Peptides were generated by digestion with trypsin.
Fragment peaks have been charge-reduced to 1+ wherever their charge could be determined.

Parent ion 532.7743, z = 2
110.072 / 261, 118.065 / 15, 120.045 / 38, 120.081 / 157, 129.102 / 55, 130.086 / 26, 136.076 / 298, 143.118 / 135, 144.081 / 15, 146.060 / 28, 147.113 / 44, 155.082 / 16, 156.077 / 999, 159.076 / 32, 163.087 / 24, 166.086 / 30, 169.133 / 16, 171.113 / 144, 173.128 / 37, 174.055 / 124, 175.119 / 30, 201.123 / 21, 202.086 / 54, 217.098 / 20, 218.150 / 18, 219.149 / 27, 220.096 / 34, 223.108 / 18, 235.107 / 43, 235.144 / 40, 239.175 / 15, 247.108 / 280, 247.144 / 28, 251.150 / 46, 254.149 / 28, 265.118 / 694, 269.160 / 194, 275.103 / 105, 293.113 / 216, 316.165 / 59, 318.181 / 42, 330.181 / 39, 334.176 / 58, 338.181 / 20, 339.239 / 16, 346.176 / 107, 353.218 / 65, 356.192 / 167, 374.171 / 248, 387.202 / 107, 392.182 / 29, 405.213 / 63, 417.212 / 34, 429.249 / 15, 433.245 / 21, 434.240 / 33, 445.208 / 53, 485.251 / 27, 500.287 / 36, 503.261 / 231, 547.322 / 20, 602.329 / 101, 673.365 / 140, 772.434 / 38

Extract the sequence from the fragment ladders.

At charge 2+, a precursor m/z of 532.7743 gives a neutral mass of 1063.534 Da.

From a start of water plus a proton (19.018), the y ions read from the C-terminal end:
y1 156.077: +137.059 = H
y2 269.160: +113.083 = L/I
y3 356.192: +87.032 = S
y4 503.261: +147.069 = F
y5 602.329: +99.068 = V
y6 673.365: +71.036 = A
y7 772.434: +99.069 = V
Spacing between the final y ion and MH+: 292.11 = a gap consistent with E + Y

From the N-terminus, the b series, with one proton (1.007) as its origin:
b2 293.113: +292.106 = a gap consistent with E + Y
b3 392.182: +99.069 = V

Sequence with mass gaps: [292.106 Da]VAVFSLH. I and L are not distinguished.

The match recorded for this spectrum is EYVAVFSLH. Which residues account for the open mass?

EY accounts for the 292.106 gap (calc. 292.106).
Peptide mass: 1063.534 Da (calculated).

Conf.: 0.99
Assignments: [(110.07, "imm. H"), (120.08, "imm. F"), (136.08, "imm. Y"), (143.12, "VA-CO internal"), (156.08, "y1"), (171.11, "VA internal"), (173.13, "SL-CO internal"), (201.12, "SL internal"), (217.10, "FS-H2O internal"), (219.15, "VF-CO internal"), (235.11, "FS internal"), (247.14, "VF internal"), (251.15, "y2-H2O"), (265.12, "a2"), (269.16, "y2"), (275.10, "b2-H2O"), (293.11, "b2"), (318.18, "AVF internal"), (334.18, "YVA internal"), (338.18, "y3-H2O"), (356.19, "y3"), (374.17, "b3-H2O"), (392.18, "b3"), (405.21, "AVFS internal"), (433.25, "YVAV internal"), (445.21, "b4-H2O"), (485.25, "y4-H2O"), (503.26, "y4"), (602.33, "y5"), (673.37, "y6"), (772.43, "y7")]